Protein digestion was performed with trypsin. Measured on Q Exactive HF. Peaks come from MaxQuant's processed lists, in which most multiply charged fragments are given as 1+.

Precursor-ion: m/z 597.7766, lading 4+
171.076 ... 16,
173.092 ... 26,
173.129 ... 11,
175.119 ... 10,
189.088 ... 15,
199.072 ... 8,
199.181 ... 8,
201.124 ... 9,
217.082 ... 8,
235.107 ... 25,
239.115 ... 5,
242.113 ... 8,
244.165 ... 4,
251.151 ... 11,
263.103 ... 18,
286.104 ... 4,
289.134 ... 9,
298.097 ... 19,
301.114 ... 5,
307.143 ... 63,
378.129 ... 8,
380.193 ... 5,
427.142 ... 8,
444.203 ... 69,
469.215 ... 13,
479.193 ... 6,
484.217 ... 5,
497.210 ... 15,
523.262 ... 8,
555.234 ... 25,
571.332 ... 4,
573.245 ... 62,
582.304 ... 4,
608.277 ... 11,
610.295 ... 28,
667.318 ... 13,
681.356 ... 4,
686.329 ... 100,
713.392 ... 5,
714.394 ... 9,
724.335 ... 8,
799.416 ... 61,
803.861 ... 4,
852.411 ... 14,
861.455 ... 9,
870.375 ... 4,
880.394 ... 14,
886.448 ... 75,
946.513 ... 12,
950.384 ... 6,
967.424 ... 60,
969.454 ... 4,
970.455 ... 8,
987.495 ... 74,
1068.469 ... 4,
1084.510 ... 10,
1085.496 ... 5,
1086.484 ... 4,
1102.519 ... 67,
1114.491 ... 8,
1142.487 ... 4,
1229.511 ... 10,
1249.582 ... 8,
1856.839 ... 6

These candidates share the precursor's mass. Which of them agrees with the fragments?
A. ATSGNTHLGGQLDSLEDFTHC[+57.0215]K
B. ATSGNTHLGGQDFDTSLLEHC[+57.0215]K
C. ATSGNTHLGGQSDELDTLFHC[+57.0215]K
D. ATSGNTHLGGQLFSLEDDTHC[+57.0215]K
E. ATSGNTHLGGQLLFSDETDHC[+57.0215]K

ATSGNTHLGGQDFDTSLLEHC[+57.0215]K, option B. The number of matched b and y ions is 5 for A, 11 for B, 5 for C, 6 for D and 5 for E.

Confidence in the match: 0.99
Peak annotations:
171.076 internal-TS-H2O
173.092 b2
173.129 internal-SL-CO
189.088 internal-TS
199.072 internal-DT-H2O
201.124 internal-SL
217.082 internal-DT
235.107 internal-DF-CO
239.115 internal-TH
242.113 b3-H2O
251.151 internal-HL
263.103 internal-DF
289.134 y2-H2O
298.097 internal-HC[+57.0215]
301.114 internal-GQD
307.143 y2
378.129 internal-DFD
380.193 internal-LEH
427.142 internal-EHC[+57.0215]
444.203 y3
555.234 y4-H2O
573.245 y4
686.329 y5
799.416 y6
803.861 y14^2+
886.448 y7
987.495 y8
1084.510 y9-H2O
1085.496 y9-NH3
1102.519 y9
1249.582 y10